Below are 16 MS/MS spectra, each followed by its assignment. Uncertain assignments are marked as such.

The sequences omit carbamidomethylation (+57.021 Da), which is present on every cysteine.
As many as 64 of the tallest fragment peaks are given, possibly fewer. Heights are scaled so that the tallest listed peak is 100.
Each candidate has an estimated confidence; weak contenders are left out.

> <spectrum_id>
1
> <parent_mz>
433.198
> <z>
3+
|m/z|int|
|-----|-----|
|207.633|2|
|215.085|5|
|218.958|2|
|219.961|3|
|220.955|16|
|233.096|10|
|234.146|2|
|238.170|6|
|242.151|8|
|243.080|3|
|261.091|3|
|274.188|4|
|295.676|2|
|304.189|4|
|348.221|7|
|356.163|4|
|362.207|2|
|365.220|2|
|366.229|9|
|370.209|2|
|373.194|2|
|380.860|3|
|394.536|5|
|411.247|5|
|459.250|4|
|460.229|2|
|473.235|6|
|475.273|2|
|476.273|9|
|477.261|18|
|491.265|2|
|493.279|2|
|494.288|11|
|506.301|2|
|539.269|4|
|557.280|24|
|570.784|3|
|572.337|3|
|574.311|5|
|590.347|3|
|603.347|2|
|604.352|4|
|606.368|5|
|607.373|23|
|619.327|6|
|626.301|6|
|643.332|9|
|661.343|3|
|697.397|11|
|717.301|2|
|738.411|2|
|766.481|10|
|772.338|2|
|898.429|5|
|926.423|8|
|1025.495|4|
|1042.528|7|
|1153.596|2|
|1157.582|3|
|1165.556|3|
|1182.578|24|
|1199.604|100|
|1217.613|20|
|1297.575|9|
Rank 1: RREDS(+79.97)YHVR 0.90
Ion assignments: {"y2": 274.188, "y3": 411.247, "b4-H2O": 539.269, "b4": 557.280, "y4": 574.311, "b5-H3PO4": 626.301, "y5-H3PO4": 643.332, "b7-H3PO4": 926.423, "b8-H3PO4": 1025.495, "parent": 1297.575}

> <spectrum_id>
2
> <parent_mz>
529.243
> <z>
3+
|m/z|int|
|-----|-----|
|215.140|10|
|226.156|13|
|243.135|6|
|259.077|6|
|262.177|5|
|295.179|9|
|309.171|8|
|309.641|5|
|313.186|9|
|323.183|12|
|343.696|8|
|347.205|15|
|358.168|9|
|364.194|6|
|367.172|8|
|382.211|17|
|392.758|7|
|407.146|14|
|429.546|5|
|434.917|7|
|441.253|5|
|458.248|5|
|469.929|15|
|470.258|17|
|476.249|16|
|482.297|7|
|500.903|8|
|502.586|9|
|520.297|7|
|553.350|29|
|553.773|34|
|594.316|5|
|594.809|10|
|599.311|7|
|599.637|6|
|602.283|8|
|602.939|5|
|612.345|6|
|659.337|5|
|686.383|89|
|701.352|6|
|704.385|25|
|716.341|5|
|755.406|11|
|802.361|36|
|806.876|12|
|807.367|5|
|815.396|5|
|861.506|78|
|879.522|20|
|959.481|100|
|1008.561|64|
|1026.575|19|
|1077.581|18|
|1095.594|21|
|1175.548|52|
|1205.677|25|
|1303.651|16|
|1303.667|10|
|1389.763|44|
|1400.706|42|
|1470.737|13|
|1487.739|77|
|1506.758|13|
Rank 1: S(+79.97)PKSPRS(+79.97)PLEATR 0.80 or SPKS(+79.97)PRS(+79.97)PLEATR 0.15
Ion assignments (best match): {"b3-H3PO4": 295.179, "int(PKS)": 313.186, "y6++": 343.696, "y3": 347.205, "b6-H2O++": 358.168, "b6++": 367.172, "b4-H3PO4": 382.211, "y4": 476.249, "y9++": 553.773, "y11-H3PO4++": 612.345, "y6": 686.383, "y12-NH3++": 701.352, "y7-H3PO4": 755.406, "b7-H3PO4": 802.361, "y9-H3PO4": 1008.561, "y10-H3PO4": 1095.594, "y10-H2O": 1175.548, "y11-H2O": 1303.651, "y12-H2O": 1400.706}

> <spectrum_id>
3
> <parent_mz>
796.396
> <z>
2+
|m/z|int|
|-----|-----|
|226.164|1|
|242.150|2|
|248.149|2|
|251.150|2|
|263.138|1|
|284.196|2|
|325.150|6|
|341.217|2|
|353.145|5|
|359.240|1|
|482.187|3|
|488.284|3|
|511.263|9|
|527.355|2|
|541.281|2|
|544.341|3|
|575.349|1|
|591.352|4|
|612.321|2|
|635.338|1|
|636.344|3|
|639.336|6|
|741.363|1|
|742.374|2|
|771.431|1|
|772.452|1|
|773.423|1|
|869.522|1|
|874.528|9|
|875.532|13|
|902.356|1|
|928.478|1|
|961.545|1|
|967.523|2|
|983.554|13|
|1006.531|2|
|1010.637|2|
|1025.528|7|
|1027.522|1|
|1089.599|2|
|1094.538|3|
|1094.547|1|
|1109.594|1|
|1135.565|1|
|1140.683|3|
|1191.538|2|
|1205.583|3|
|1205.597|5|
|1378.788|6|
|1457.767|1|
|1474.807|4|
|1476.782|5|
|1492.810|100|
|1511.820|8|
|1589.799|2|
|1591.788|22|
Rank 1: DRLGS(+79.97)PLAVDEALR 0.90
Ion assignments: {"y3": 359.240, "y4": 488.284, "b5-H3PO4": 511.263, "y7": 773.423, "y9": 983.554, "b10-H3PO4": 1006.531, "y11-H3PO4": 1109.594, "b11-H3PO4": 1135.565, "y13-H3PO4": 1378.788, "y13": 1476.782, "parent": 1591.788}

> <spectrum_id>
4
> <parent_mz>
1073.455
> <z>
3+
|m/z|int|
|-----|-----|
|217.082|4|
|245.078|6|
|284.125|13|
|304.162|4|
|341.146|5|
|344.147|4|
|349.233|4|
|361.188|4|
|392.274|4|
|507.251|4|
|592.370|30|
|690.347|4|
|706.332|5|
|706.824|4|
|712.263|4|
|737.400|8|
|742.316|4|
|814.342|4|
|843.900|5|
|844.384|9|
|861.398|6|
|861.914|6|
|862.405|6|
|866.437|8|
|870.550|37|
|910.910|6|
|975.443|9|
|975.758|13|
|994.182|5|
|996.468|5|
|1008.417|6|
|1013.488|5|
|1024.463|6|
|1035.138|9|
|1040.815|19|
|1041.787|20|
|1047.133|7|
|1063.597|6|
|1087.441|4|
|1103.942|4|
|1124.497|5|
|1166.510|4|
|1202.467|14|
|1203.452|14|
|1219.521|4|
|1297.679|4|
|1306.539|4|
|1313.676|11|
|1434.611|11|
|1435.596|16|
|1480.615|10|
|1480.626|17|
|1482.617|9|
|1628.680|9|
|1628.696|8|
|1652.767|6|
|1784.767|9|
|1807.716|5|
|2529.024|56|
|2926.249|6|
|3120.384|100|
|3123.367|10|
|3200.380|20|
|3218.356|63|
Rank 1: LRRPS(+79.97)PPEPWDEEDGASCSTFFGSEER 0.90
Ion assignments: {"y2": 304.162, "b8++": 507.251, "b5-H3PO4": 592.370, "b5": 690.347, "b11++": 706.332, "b14-H3PO4++": 843.900, "b7-H2O": 866.437, "b8-NH3": 996.468, "b8": 1013.488, "y11": 1306.539, "b11-H3PO4": 1313.676, "y13": 1434.611, "b14": 1784.767, "y16": 1807.716, "y22": 2529.024, "parent": 3218.356}

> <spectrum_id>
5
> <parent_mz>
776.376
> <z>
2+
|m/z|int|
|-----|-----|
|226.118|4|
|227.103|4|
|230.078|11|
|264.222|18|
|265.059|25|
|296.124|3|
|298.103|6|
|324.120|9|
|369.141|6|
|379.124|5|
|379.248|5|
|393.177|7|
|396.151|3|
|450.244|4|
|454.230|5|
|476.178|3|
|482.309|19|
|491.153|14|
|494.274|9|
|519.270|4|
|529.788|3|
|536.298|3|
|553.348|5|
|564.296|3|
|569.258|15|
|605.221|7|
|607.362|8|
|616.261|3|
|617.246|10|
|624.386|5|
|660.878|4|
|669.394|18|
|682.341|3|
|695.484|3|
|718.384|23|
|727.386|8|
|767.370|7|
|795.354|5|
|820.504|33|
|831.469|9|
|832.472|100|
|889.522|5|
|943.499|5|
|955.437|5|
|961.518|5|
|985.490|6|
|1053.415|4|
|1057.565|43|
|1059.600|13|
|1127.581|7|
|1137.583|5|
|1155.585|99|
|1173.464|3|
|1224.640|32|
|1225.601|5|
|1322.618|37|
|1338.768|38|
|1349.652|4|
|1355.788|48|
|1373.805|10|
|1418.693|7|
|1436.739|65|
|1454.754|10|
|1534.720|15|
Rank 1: QRS(+79.97)LS(+79.97)PVAAPPLR 0.90
Ion assignments: {"y4": 482.309, "y5": 553.348, "y6-NH3": 607.362, "y6": 624.386, "parent-H3PO4++": 727.386, "parent-H2O++": 767.370, "y8": 820.504, "y9-H3PO4": 889.522, "b9-NH3": 1053.415}

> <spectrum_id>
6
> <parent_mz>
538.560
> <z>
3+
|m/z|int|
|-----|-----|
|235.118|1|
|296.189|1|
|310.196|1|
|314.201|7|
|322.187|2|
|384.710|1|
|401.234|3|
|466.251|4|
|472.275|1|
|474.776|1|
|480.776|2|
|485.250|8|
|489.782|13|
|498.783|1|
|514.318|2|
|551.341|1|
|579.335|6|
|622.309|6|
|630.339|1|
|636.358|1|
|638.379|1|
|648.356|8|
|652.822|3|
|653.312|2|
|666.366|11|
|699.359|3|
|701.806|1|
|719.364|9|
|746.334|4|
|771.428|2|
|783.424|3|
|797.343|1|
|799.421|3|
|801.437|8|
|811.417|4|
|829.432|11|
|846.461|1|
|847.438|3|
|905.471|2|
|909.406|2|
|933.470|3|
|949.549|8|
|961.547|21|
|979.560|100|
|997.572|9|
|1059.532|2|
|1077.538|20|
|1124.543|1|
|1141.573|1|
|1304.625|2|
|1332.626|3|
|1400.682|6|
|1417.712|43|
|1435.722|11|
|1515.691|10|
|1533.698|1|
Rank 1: IYRS(+79.97)QS(+79.97)PHYFR 0.85
Ion assignments: {"y2": 322.187, "y3": 485.250, "y4": 622.309, "b5-H3PO4": 630.339, "y10-H3PO4++": 701.806, "y5": 719.364, "b6-H3PO4": 797.343}

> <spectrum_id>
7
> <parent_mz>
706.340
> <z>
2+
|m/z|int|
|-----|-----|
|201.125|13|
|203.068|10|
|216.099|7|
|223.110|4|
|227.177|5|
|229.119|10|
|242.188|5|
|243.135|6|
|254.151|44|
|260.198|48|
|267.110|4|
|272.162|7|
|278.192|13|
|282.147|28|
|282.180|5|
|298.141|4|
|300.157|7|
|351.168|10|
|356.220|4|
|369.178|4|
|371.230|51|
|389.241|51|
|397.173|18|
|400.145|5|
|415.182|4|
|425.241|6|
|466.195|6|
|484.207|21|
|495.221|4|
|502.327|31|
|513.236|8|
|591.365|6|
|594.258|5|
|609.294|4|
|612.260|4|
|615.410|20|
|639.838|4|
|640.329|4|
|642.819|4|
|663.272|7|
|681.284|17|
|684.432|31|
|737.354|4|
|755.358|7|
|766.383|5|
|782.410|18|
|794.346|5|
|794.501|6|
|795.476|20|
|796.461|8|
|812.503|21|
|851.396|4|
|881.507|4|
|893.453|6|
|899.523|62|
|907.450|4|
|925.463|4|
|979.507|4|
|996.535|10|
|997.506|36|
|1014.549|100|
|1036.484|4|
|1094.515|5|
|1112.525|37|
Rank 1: EGIDSQS(+79.97)LIELK 0.99
Ion assignments: {"int(ID-CO)": 201.125, "int(DS)": 203.068, "int(SQ)": 216.099, "int(LI)": 227.177, "int(ID)": 229.119, "y2-H2O": 242.188, "int(IE)": 243.135, "y2": 260.198, "a3": 272.162, "b3-H2O": 282.147, "b3": 300.157, "int(LIE)": 356.220, "y3-H2O": 371.230, "y3": 389.241, "b4-H2O": 397.173, "b4": 415.182, "b5-H2O": 484.207, "y4": 502.327, "b6-H2O": 612.260, "y5": 615.410, "y6-H3PO4": 684.432, "y6": 782.410, "y8-H3PO4": 899.523, "b9-H3PO4": 925.463, "y8": 997.506, "y9-H3PO4": 1014.549, "y9-H2O": 1094.515, "y9": 1112.525}

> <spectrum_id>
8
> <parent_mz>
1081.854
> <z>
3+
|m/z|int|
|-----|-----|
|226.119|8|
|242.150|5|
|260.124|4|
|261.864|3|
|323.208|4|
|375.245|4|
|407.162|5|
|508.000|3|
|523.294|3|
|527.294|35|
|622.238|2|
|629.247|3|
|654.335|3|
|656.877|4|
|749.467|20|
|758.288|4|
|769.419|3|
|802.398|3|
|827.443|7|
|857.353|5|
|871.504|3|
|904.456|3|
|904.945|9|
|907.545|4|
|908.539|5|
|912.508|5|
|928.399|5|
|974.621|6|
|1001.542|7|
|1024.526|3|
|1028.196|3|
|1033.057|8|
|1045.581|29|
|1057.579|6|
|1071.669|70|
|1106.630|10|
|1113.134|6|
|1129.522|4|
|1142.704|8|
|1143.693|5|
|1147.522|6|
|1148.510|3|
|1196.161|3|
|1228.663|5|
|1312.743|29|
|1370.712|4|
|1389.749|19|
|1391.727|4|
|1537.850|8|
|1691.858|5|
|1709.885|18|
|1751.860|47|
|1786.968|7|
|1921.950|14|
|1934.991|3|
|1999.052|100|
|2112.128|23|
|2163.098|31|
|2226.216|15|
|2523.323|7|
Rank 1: TTGM(+15.99)SQS(+79.97)TELLPDATDEEVAPPKPPLPGIR 0.35 or TTGM(+15.99)S(+79.97)QSTELLPDATDEEVAPPKPPLPGIR 0.30 or TTGM(+15.99)SQST(+79.97)ELLPDATDEEVAPPKPPLPGIR 0.20
Ion assignments (best match): {"b3": 260.124, "int(PPK)": 323.208, "b4": 407.162, "y7": 749.467, "y9": 974.621, "y10": 1071.669, "y11": 1142.704, "b11-H3PO4": 1147.522, "y17": 1786.968, "y19": 1999.052, "y20": 2112.128}

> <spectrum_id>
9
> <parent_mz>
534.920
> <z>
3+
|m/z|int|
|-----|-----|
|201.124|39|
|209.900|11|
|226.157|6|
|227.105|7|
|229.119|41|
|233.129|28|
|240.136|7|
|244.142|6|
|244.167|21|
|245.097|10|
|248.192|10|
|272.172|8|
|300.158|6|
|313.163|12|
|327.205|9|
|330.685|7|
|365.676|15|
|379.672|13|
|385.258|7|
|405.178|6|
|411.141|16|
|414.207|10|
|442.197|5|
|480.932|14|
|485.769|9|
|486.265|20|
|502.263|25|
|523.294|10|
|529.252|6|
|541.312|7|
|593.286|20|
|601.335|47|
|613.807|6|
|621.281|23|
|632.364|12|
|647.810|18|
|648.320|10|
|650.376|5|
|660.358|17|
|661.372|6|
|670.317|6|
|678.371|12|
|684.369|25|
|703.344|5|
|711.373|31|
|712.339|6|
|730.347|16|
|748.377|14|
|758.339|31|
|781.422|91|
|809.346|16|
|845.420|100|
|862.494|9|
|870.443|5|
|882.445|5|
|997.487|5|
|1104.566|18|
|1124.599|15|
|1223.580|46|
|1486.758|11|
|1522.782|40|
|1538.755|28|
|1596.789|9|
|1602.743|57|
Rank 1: SRS(+79.97)PLHPM(+15.99)SEIPR 0.95
Ion assignments: {"b2": 244.142, "y2": 272.172, "b3-H3PO4": 313.163, "b6-H3PO4++": 330.685, "b6++": 379.672, "y3": 385.258, "b3": 411.141, "y7-H2O++": 414.207, "parent-H3PO4+++": 502.263, "b5-H3PO4": 523.294, "parent-NH3+++": 529.252, "a5": 593.286, "y5": 601.335, "b5": 621.281, "b6-H3PO4": 660.358, "y6-CH4SO": 684.369, "a6": 730.347, "y6": 748.377, "b6": 758.339, "y7-CH4SO": 781.422, "y7": 845.420}

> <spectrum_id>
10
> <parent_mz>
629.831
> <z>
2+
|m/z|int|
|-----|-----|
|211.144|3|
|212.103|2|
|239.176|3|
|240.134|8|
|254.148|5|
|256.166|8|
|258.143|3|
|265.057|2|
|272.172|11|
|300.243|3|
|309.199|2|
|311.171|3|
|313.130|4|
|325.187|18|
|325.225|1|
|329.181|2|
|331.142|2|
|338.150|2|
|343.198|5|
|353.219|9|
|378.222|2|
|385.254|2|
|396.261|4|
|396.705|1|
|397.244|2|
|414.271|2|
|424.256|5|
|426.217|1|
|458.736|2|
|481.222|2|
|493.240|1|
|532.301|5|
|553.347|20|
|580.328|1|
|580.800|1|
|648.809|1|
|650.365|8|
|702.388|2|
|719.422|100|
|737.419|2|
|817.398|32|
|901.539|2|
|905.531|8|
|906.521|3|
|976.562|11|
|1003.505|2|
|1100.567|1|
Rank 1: ALASVPS(+79.97)PALPR 0.99
Ion assignments: {"int(LP)": 211.144, "int(ASV-H2O)": 240.134, "b3": 256.166, "int(ASV)": 258.143, "int(PS(+79.97))": 265.057, "y2": 272.172, "b4-H2O": 325.187, "b4": 343.198, "y3": 385.254, "b5-H2O": 424.256, "y8++": 458.736, "y5": 553.347, "y7-H3PO4": 719.422, "y7": 817.398, "y10-H3PO4": 976.562, "y9": 1003.505}

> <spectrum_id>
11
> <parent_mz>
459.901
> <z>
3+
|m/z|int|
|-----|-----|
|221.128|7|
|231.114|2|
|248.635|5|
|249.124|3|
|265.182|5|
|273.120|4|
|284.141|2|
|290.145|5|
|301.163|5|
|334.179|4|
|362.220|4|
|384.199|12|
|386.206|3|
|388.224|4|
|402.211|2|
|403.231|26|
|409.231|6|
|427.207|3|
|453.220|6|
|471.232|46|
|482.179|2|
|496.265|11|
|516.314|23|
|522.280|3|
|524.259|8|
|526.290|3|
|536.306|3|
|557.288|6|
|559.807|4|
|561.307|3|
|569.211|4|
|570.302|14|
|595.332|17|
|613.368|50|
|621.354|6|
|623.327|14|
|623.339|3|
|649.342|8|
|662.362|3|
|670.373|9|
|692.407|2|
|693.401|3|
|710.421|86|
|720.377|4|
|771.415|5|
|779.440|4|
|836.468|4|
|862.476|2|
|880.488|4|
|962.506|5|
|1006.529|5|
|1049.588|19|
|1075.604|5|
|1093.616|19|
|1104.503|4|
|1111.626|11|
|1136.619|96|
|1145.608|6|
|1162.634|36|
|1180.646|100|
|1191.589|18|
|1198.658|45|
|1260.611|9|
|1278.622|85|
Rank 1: VSGRTS(+79.97)PPLLDR 0.90 or VSGRT(+79.97)SPPLLDR 0.05
Ion assignments (best match): {"y2-NH3": 273.120, "y2": 290.145, "int(SGR)": 301.163, "b7-H3PO4++": 334.179, "y3-NH3": 386.206, "int(SGRT)": 402.211, "y3": 403.231, "int(GRTS(+79.97))": 482.179, "y4": 516.314, "int(PPLLD)": 536.306, "b6-H3PO4": 570.302, "y5": 613.368, "y6-H2O": 692.407, "y6-NH3": 693.401, "y6": 710.421, "y7-H3PO4": 779.440, "y8-H3PO4": 880.488, "y10-H3PO4": 1093.616, "y11-H3PO4": 1180.646, "y10": 1191.589, "y11-H2O": 1260.611, "y11": 1278.622}

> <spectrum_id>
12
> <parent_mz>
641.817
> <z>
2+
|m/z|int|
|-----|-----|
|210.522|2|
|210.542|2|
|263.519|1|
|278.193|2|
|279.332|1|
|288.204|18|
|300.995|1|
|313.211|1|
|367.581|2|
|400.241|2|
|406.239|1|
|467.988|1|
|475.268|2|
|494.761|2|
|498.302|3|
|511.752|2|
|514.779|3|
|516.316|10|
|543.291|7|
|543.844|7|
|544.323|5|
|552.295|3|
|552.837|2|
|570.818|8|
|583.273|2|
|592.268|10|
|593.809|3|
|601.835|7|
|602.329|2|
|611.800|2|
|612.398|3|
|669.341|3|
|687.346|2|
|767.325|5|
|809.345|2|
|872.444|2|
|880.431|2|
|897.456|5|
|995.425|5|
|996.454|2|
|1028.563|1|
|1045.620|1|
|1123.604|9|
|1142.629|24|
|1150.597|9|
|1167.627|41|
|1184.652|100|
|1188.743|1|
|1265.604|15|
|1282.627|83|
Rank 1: RRTS(+79.97)ADVEIR 0.50 or RRT(+79.97)SADVEIR 0.40
Ion assignments (best match): {"y2": 288.204, "b2": 313.211, "y4-H2O": 498.302, "y9-H3PO4++": 514.779, "y4": 516.316, "b6-H3PO4": 669.341, "b6": 767.325, "y8-H3PO4": 872.444, "b8-H3PO4": 897.456, "parent": 1282.627}

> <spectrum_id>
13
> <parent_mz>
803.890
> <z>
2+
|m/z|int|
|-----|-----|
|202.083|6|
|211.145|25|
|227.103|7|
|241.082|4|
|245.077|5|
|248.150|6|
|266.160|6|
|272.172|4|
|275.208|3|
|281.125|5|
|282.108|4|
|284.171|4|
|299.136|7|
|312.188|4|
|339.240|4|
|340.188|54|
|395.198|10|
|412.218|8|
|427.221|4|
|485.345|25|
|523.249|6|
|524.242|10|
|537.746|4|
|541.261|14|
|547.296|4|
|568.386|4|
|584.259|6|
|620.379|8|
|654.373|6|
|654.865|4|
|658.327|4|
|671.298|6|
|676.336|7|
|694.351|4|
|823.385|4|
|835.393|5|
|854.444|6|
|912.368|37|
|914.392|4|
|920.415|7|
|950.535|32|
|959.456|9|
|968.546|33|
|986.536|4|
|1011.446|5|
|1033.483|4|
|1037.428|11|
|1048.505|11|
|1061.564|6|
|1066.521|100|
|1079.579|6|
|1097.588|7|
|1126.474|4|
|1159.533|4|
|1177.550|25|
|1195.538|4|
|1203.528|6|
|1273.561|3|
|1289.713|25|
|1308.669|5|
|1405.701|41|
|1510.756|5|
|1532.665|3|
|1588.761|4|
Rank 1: NSPLEPDTST(+79.97)PLKK 0.90 or NSPLEPDTS(+79.97)TPLKK 0.05
Ion assignments (best match): {"b2": 202.083, "int(PL)": 211.145, "int(EP)": 227.103, "y2": 275.208, "b3-H2O": 281.125, "b3-NH3": 282.108, "b3": 299.136, "int(PLK)": 339.240, "int(PLE)": 340.188, "b4-NH3": 395.198, "b4": 412.218, "int(SPLE)": 427.221, "y4": 485.345, "b5-H2O": 523.249, "b5-NH3": 524.242, "b5": 541.261, "y5-H3PO4": 568.386, "y12-H2O++": 694.351, "y7": 854.444, "y9-H3PO4": 968.546, "y9-H2O": 1048.505, "y9": 1066.521, "y10-H3PO4": 1097.588, "y10-H2O": 1177.550, "y12": 1405.701}

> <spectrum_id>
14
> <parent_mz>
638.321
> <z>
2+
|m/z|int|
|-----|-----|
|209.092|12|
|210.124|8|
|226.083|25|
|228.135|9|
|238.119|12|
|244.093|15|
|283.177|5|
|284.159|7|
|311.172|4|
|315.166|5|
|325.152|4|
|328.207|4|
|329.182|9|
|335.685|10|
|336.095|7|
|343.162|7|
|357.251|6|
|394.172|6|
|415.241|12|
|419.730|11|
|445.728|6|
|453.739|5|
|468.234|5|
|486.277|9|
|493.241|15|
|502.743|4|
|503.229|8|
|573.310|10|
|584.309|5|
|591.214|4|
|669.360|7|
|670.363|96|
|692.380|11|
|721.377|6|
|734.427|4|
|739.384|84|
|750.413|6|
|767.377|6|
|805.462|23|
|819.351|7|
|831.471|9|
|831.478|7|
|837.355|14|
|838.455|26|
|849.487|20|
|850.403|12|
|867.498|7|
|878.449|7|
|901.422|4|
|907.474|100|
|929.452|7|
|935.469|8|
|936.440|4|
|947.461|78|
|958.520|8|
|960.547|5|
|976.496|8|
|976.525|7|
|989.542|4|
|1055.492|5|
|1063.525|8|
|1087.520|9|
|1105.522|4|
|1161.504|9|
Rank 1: GIGTPPNTT(+79.97)PIK 0.70 or GIGTPPNT(+79.97)TPIK 0.20
Ion assignments (best match): {"b3-H2O": 210.124, "b3": 228.135, "b4-H2O": 311.172, "b4": 329.182, "y3": 357.251, "y8-H3PO4": 849.487, "y7": 850.403, "y8-H2O": 929.452, "y8": 947.461, "y10-H2O": 1087.520, "y10": 1105.522}

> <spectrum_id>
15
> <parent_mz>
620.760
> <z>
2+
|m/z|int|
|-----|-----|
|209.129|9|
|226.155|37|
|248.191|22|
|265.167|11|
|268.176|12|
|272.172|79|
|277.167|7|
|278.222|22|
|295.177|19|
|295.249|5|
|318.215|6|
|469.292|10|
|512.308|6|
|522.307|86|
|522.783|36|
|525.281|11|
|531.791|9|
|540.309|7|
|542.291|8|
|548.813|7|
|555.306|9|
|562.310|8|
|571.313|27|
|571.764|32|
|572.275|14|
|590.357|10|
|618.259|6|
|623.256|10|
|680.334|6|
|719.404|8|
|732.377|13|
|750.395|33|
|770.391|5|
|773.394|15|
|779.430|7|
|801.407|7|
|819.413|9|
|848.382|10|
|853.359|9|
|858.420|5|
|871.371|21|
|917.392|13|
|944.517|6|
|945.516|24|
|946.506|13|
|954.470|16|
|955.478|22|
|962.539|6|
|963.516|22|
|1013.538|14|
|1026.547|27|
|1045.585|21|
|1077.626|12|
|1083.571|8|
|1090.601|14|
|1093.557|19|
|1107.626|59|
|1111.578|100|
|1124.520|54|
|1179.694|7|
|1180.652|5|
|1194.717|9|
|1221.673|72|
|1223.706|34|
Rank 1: KPS(+79.97)PQPSS(+79.97)PR 0.85
Ion assignments: {"b2-NH3": 209.129, "b2": 226.155, "y2": 272.172, "b3-H3PO4": 295.177, "y5-H3PO4": 525.281, "y5": 623.256, "y7-H3PO4": 750.395, "b8-H3PO4": 871.371, "y8-H3PO4": 917.392}

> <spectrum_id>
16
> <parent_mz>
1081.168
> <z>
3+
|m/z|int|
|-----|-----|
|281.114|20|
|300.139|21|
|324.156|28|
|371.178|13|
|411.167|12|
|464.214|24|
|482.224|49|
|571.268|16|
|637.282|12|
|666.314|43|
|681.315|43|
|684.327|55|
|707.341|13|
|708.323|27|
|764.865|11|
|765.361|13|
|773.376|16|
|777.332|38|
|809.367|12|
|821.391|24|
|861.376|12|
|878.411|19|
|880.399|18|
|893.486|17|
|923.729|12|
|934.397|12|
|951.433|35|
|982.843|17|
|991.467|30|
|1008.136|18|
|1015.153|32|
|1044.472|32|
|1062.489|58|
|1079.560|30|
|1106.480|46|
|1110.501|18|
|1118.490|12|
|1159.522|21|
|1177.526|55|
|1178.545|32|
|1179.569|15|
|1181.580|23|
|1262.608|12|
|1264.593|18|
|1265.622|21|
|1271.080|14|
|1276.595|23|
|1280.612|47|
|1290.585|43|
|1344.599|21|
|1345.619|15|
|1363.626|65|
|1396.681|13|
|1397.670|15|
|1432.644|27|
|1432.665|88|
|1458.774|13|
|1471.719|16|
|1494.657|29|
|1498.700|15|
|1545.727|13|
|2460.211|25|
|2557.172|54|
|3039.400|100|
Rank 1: TTPPESAPQNGPSPMAALMSVADTLGTAHS(+79.97)PK 0.90
Ion assignments: {"int(PMA)": 300.139, "int(PPE)": 324.156, "int(PMAA)": 371.178, "y3": 411.167, "int(PPESA)": 482.224, "b7-H2O": 666.314, "b7": 684.327, "y7": 777.332, "y9-H3PO4": 893.486, "y9": 991.467, "b11-H2O": 1062.489, "y11-H3PO4": 1079.560, "y10": 1106.480, "b12-H2O": 1159.522, "b12": 1177.526, "b13": 1264.593, "y25-NH3++": 1271.080, "y12": 1276.595, "b14-NH3": 1344.599, "y13-H2O": 1345.619, "y13": 1363.626, "y14-H3PO4": 1396.681, "y14": 1494.657, "b16-H2O": 1545.727, "y25-H3PO4": 2460.211, "y30": 3039.400}

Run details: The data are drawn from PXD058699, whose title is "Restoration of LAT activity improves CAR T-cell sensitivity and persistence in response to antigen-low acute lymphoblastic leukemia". In terms of species, the sample is from Homo sapiens. The study asks why CD22BBz CAR T-cells respond poorly to antigen-low leukemia, using SILAC phosphoproteomics. CD22BBz CAR Jurkat cells were co-incubated for 15 minutes with NALM6 cells expressing wild-type or low CD22. Heavy and light CAR-Jurkat cells were mixed per replicate, with label-flip in two of four replicates. Enzymatic digestion was performed using trypsin. Spectra were acquired on Q Exactive HF-X. Where isotope peaks gave a fragment's charge, it was converted to its singly charged m/z.